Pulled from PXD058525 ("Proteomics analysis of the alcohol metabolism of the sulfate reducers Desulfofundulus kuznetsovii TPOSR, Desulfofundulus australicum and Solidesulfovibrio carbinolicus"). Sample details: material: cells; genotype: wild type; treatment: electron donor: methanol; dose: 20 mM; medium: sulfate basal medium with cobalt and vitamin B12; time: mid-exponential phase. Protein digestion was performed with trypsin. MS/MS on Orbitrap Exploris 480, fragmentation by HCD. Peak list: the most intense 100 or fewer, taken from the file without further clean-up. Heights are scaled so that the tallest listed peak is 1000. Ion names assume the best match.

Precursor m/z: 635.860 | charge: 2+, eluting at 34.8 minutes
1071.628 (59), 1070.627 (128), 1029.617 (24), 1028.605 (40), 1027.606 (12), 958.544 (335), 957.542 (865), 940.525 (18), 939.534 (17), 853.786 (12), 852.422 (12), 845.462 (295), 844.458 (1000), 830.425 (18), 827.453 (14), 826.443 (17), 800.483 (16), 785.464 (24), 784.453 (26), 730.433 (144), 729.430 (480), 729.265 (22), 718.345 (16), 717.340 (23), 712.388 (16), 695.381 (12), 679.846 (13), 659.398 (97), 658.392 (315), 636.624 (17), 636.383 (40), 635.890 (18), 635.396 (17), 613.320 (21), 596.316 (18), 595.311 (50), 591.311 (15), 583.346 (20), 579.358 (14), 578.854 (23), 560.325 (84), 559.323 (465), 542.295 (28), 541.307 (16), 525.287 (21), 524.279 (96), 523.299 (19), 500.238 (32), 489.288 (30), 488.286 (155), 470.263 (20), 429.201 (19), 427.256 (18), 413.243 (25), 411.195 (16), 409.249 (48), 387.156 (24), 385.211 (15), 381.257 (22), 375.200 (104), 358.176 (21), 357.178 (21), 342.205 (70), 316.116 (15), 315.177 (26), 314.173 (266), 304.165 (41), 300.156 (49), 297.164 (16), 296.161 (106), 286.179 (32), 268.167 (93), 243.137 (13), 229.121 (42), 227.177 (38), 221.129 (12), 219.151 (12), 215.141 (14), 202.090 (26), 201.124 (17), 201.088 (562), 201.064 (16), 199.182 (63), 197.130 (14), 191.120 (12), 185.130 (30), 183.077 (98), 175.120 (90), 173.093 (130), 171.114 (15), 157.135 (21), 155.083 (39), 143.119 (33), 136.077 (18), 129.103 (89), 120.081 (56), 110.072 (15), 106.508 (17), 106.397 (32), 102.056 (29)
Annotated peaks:
175.120	y1
304.165	y2
375.200	y3
488.286	y4
559.323	y5
658.392	y6
729.430	y7
844.458	y8
957.542	y9
1070.627	y10
201.088	b2
314.173	b3
427.256	b4
613.320	b6
712.388	b7
358.176	y3-17
541.307	y5-18
542.295	y5-17
826.443	y8-18
939.534	y9-18
183.077	b2-18
296.161	b3-18
409.249	b4-18
524.279	b5-18
595.311	b6-18
102.056	a1
173.093	a2
286.179	a3
143.119	AV-28 internal
157.135	AI-28 internal
171.114	AV internal
185.130	AI internal
199.182	IL-28 internal
201.124	LD-28 internal
227.177	IL internal
229.121	LD internal
300.156	LDA internal
342.205	ILD internal
357.178	DAVA internal
385.211	ALAE internal
413.243	AILD internal
202.090	b2 M+1
297.164	b3-18 M+1
315.177	b3 M+1
489.288	y4 M+1
525.287	b5-18 M+1
560.325	y5 M+1
596.316	b6-18 M+1
659.398	y6 M+1
730.433	y7 M+1
827.453	y8-18 M+1
845.462	y8 M+1
958.544	y9 M+1
1071.628	y10 M+1
Leading candidate: EAILDAVALAER
Match probability: 99%
PTMs: none
Elemental formula: C55H95N15O19
Share of listed intensity explained: 86%
Bond coverage: 10 of 11
Order not shown by the fragments: E1-A2